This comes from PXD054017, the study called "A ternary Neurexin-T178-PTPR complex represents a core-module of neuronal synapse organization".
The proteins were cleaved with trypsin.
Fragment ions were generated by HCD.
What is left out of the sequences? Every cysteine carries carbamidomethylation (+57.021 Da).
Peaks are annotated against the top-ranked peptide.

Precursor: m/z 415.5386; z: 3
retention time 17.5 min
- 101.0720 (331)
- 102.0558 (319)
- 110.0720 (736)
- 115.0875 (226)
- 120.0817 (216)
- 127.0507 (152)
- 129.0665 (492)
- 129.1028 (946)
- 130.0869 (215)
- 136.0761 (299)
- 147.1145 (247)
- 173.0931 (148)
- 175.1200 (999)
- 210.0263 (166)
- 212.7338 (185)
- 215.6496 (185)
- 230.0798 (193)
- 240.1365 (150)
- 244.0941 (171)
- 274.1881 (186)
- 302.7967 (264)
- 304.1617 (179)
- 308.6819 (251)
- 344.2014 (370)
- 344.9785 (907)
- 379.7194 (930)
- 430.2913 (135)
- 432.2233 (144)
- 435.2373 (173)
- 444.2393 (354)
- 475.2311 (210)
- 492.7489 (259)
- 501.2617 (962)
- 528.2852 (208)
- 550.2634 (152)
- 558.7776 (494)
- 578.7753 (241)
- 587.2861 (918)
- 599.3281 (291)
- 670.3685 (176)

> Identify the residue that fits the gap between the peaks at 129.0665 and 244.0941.
The peaks are 115.0276 apart, matching aspartate (D) with residue mass 115.0269.

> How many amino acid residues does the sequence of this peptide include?
Its length is 12 residues.

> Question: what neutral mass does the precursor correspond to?
The expression (m/z − 1.00728) × 3 evaluates to 1243.594 Da.

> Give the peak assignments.
y1	175.1200
y9++	501.2617
y7++	379.7194
y11++	587.2861
y10++	558.7776
b2	129.0665
y6++	344.2014
y8++	444.2393
a2	101.0720
immonium E	102.0558
y5-NH3	599.3281
y9-NH3++	492.7489
y5++	308.6819
y11-NH3++	578.7753
y4-NH3	528.2852
int(DN)	230.0798
y2	274.1881
y3++	215.6496
y6-NH3	670.3685
y8-H2O++	435.2373
b3	244.0941
y10-NH3++	550.2634
y3	430.2913

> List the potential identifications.
AGDNEAAADRVR (0.99)

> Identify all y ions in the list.
y1, y2, y3, y5, y6, y7, y8, y9, y10 and y11.

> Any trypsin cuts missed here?
It contains 1, located after R10.

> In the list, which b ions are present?
b2 and b3.